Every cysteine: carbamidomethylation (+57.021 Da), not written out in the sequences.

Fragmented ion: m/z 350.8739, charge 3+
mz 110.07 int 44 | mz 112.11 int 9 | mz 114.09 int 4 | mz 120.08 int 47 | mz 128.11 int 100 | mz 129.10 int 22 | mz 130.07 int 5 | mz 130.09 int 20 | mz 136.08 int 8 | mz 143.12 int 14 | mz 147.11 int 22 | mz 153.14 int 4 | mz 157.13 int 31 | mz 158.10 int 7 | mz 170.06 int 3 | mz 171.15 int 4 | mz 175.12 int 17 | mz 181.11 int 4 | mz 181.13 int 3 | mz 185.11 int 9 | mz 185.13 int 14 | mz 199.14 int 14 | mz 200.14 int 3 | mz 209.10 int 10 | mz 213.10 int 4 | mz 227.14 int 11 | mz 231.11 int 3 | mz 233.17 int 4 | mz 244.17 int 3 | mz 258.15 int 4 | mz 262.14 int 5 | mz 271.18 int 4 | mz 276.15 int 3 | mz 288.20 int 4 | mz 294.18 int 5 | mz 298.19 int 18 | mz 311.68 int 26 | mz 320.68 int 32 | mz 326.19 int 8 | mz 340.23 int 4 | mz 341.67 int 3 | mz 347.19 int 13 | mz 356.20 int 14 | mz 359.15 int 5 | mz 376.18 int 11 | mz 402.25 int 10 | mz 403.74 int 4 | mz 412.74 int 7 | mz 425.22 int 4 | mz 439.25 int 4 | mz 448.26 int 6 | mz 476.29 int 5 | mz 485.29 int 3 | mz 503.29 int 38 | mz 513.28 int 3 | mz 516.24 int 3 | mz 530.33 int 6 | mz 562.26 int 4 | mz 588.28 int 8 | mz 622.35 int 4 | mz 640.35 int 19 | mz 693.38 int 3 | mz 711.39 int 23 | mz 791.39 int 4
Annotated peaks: 175.12 [y1] | 288.20 [y2] | 402.25 [y3] | 503.29 [y4] | 640.35 [y5] | 320.68 [y5++] | 711.39 [y6] | 356.20 [y6++] | 412.74 [y7++] | 448.26 [y8++] | 227.14 [b2] | 340.23 [b3] | 271.18 [y2-NH3] | 485.29 [y4-H2O] | 622.35 [y5-H2O] | 311.68 [y5-H2O++] | 693.38 [y6-H2O] | 347.19 [y6-H2O++] | 403.74 [y7-H2O++] | 439.25 [y8-H2O++] | 128.11 [a1] | 199.14 [a2] | 157.13 [internal AL-CO] | 181.11 [internal AH-CO] | 185.13 [internal AL] | 209.10 [internal AH] | 110.07 [immonium H]
Ranked matches:
1. [+42.0106]-IALAHTNLR | 0.85
PTMs: acetylation on the N-terminus | Molecular formula: C46H79N15O13 | Error: +1.6 ppm | Explained intensity: 61% | Source protein: Bifunctional purine biosynthesis protein ATIC (A0A8R2HNV9) | Protein's organism: Bombyx mori | Observed mass: 1049.600 Da

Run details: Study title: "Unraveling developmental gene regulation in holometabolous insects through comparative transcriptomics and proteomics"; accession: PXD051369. Sample species: Bombyx mori. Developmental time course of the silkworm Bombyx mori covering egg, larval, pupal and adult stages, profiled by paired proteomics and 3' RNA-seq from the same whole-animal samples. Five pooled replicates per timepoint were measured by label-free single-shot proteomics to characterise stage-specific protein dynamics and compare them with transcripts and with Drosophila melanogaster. Experimental condition: material: whole animal; time: pupa, day 3 post-pupation; stage: pupa. Cleavage enzyme: trypsin. Instrument: Orbitrap Exploris 480, HCD.